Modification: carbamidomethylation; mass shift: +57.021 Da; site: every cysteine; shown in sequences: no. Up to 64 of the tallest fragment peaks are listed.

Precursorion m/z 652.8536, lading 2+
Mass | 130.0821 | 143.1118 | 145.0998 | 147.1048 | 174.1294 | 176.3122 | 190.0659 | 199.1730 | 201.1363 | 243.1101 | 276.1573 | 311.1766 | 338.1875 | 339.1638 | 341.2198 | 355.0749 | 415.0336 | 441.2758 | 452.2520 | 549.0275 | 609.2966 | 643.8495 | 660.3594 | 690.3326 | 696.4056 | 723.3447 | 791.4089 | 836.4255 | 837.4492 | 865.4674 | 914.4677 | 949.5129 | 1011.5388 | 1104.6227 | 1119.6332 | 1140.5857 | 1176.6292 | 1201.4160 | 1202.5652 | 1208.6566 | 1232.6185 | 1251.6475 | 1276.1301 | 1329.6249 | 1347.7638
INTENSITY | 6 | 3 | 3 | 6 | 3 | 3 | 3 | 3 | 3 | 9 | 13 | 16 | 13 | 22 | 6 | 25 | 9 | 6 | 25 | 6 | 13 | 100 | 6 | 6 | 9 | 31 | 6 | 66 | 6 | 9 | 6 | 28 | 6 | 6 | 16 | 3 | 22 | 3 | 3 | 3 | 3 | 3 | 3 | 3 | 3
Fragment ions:
276.16  y2
609.30  y4
723.34  y5
836.43  y6
949.51  y7
1119.63  y9
1176.63  y10
243.11  b3
696.41  b7
338.19  b4-H2O
339.16  b4-NH3
452.25  b5-NH3
865.47  b8-NH3
1011.54  b9-H2O
1140.59  b10-H2O
643.85  parent-H2O++
341.22  internal LLN
Proposed peptides:
#1 QGGLLLNWFEK 0.99
PTMs: none
Elemental formula: C62H93N15O16
Calculated mass: 1303.6925 Da
Mass error: +0.1 ppm
Matched intensity: 72%
Cleavages seen: 8 of 10
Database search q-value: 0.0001
Measured neutral mass: 1303.693 Da
Order not fixed by the main ion series: W8-F9, E10-K11

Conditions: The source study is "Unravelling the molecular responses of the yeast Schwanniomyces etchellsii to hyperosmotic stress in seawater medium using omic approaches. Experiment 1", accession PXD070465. The sample: organism: Schwanniomyces etchellsii; strain: CECT 11406; material: yeast cells. Digestion: trypsin. The experiment used TripleTOF 6600+ as its mass spectrometer.